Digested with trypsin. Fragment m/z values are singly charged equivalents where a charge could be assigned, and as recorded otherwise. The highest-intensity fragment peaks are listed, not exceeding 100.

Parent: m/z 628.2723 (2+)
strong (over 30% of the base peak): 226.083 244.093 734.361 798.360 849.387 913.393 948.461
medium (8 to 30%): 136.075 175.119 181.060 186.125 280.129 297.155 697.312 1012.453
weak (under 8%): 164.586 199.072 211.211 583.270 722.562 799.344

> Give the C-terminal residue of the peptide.
R, that is, arginine.

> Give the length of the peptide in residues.
Number of residues: 10.

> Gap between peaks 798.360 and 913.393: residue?
Gap 115.033: aspartate (D), residue mass 115.027.

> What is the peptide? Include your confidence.
  ENVDTNNFM(ox)R (confidence 0.99)

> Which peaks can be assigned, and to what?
{"y1+": 175.119, "b2-H2O+": 226.083, "b2+": 244.093, "y4+": 583.270, "y5+": 697.312, "y6-CH4SO+": 734.361, "y6+": 798.360, "y7-CH4SO+": 849.387, "y7+": 913.393, "y8-CH4SO+": 948.461, "y8+": 1012.453}

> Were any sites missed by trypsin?
None were missed.